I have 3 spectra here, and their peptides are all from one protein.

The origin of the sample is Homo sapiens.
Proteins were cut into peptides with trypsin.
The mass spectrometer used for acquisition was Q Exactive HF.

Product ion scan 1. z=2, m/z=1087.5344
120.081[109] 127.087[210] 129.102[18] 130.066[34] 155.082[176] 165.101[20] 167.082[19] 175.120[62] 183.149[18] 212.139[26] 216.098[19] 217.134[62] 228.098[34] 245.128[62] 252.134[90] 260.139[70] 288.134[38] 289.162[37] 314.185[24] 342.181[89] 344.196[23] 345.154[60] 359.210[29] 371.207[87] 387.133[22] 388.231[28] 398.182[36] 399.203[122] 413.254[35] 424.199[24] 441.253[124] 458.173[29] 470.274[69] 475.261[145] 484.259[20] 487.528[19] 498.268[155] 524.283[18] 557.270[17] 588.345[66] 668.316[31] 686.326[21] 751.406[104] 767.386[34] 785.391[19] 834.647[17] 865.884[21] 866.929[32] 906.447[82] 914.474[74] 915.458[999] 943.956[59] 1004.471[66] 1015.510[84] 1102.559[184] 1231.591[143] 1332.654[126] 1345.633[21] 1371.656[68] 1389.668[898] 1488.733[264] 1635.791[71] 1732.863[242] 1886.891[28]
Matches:
* TWGPPFVGTESTYYLSVNR, secure
Peak identities: 175.120 y1 +R, 289.162 y2 +N, 388.231 y3 +V, 475.261 y4 +S, 588.345 y5 +L, 751.406 y6 +Y, 914.474 y7 +Y, 1015.510 y8 +T, 1102.559 y9 +S, 1231.591 y10 +E, 1332.654 y11 +T, 1389.668 y12 +G, 1488.733 y13 +V, 1635.791 y14 +F, 1732.863 y15 +P, 866.929 y15^2, 915.458 y16^2 +P, 1886.891 y17 +G, 943.956 y17^2, 288.134 b2 +TW, 345.154 b3 +G, 686.326 b6 +PPF, 785.391 b7 +V, 371.207 y3-NH3, 1371.656 y12-H2O, 906.447 y16-H2O^2, 424.199 b4-H2O, 668.316 b6-H2O, 767.386 b7-H2O, 260.139 a2, 127.087 GP-CO internal, 155.082 GP internal, 217.134 PF-CO internal, 245.128 PF internal, 252.134 GPP internal, 342.181 PPF internal, 344.196 PFV internal, 399.203 GPPF internal, 498.268 PPFVG internal, 120.081 F immonium

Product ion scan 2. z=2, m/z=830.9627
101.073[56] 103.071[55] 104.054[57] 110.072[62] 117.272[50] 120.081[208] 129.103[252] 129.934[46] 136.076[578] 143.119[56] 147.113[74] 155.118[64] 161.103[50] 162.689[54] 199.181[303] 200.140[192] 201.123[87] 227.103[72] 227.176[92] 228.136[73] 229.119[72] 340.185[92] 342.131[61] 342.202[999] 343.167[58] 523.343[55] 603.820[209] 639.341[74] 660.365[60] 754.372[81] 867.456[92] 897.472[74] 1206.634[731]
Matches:
* ILDLPELIDNSKYK, secure
Peak identities: 147.113 y1 +K, 639.341 y5, 754.372 y6 +D, 867.456 y7 +I, 1206.634 y10 +PEL, 603.820 y10^2, 660.365 y11^2 +L, 227.176 b2 +IL, 342.202 b3 +D, 129.103 y1-H2O, 199.181 a2, 201.123 LD-CO internal, 227.103 PE internal, 229.119 LD internal, 340.185 LPE internal, 136.076 Y immonium

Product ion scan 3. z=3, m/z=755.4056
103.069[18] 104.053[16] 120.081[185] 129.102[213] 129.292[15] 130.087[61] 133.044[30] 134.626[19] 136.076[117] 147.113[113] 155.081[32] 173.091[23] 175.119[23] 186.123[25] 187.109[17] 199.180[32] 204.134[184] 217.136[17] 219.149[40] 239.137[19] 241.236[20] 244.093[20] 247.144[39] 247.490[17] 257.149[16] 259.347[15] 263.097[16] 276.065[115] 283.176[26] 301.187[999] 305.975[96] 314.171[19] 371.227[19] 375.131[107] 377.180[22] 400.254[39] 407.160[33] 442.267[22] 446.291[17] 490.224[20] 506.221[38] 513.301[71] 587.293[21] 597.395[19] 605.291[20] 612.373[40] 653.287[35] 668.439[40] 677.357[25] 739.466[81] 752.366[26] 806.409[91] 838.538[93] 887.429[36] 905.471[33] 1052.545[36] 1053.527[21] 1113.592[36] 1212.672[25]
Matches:
* IIKELAAVC[Carbamidomethyl]DVFVENYVPGK, secure
Peak identities: 147.113 y1 +K, 204.134 y2 +G, 301.187 y3 +P, 400.254 y4 +V, 677.357 y6 +NY, 806.409 y7 +E, 905.471 y8 +V, 1052.545 y9 +F, 597.395 b5, 668.439 b6 +A, 739.466 b7 +A, 838.538 b8 +V, 1113.592 b10 +C[Carbamidomethyl]D, 1212.672 b11 +V, 129.102 y1-H2O, 130.087 y1-NH3, 186.123 y2-H2O, 187.109 y2-NH3, 283.176 y3-H2O, 199.180 a2, 155.081 PG internal, 219.149 VF-CO internal, 244.093 EN internal, 247.144 VF internal, 276.065 C[Carbamidomethyl]D internal, 314.171 ELA internal, 371.227 IKE internal, 375.131 VC[Carbamidomethyl]D internal, 377.180 NYV internal, 442.267 KELA internal, 506.221 VENY internal, 120.081 F immonium, 133.044 C(cam) immonium, 136.076 Y immonium

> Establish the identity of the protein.
Succinyl-CoA:glutarate CoA-transferase (SUGCT, Q9HAC7).

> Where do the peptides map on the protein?
TWGPPFVGTESTYYLSVNR (83-101), IIKELAAVCDVFVENYVPGK (118-137), ILDLPELIDNSKYK (297-310).

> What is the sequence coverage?
They cover 53 of 438 residues (12%).